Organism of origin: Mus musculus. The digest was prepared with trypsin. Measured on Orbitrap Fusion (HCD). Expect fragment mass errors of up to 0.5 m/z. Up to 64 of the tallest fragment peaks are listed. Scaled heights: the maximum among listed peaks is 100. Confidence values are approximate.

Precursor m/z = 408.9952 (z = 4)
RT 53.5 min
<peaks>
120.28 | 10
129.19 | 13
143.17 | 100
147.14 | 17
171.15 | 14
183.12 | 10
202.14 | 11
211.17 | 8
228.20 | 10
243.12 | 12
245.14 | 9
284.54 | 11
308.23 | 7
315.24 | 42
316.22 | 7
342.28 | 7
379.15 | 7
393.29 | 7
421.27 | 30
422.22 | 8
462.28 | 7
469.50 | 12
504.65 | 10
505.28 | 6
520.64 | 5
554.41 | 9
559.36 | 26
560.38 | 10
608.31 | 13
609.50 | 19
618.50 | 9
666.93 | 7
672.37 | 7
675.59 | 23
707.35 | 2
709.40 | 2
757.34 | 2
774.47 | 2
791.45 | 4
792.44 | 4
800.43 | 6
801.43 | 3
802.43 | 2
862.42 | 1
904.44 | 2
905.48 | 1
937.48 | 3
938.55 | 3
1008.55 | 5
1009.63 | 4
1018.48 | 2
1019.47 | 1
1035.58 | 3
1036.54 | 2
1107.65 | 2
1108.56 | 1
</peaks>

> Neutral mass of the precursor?
The expression (m/z − 1.00728) × 4 evaluates to 1631.952 Da.

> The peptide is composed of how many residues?
15 residues long.

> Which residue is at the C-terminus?
K, lysine.

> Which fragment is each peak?
mz,ion
120.28,F immonium
129.19,y1-H2O
143.17,a2
147.14,y1
171.15,b2
315.24,y3
462.28,y4
469.50,y8++
504.65,y9++
554.41,y10++
559.36,y5
560.38,y5 M+1
608.31,b6-NH3
618.50,y11++
672.37,y6
675.59,y12++
800.43,y7
801.43,y7 M+1
937.48,y8
1008.55,y9
1107.65,y10
1108.56,y10 M+1

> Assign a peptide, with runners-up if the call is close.
* GILNQVAHKLPFPAK, confident

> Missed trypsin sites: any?
1, after K9.

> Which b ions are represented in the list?
b2.

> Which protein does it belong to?
Large ribosomal subunit protein uL16m (Mrpl16, Q99N93), residues 174 to 188.

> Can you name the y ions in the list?
y1, y3, y4, y5, y6, y7, y8, y9, y10, y11 and y12.